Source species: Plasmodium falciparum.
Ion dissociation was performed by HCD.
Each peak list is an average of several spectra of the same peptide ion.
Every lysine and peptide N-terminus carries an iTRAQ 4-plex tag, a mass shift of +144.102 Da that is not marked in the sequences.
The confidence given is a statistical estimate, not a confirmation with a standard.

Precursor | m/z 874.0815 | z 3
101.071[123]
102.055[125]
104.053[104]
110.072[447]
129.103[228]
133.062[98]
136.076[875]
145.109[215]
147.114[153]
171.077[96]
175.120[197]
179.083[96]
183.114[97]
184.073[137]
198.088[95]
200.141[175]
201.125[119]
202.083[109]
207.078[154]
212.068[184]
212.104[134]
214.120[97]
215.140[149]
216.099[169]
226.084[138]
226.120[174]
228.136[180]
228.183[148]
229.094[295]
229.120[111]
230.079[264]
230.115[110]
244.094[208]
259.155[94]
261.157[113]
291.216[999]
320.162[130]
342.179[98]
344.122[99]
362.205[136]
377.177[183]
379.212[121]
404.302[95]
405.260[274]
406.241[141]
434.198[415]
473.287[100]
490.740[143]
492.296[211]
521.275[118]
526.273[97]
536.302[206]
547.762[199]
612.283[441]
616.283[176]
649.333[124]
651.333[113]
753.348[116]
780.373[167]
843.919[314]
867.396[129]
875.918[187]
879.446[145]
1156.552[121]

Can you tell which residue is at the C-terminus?
The residue is lysine (K).

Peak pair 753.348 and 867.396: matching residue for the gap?
The residue matching the gap of 114.048 is asparagine (N), residue mass 114.043.

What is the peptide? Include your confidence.
#1 NNNEHNINEIQNYVEDMNK: 99%

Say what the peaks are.
- 291.216: y1
- 405.260: y2
- 536.302: y3
- 651.333: y4
- 780.373: y5
- 879.446: y6
- 1156.552: y8
- 259.155: b1
- 616.283: b4
- 753.348: b5
- 377.177: b5(2+)
- 867.396: b6
- 434.198: b6(2+)
- 490.740: b7(2+)
- 547.762: b8(2+)
- 612.283: b9(2+)
- 200.141: NI-CO internal
- 201.125: VE-CO internal
- 216.099: NE-CO internal
- 226.084: NE-H2O internal
- 228.136: NI internal
- 229.094: NN internal
- 229.120: VE internal
- 244.094: NE internal
- 342.179: NIN internal
- 101.071: imm. Q
- 102.055: imm. E
- 104.053: imm. M
- 110.072: imm. H
- 136.076: imm. Y
- 145.109: cleaved tag

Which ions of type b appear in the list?
b1, b4, b5, b6, b7, b8 and b9.

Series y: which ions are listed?
y1, y2, y3, y4, y5, y6 and y8.

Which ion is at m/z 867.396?
The identity of the m/z 867.396 peak is b6: the first 6 residues (NNNEHN), charge 1+.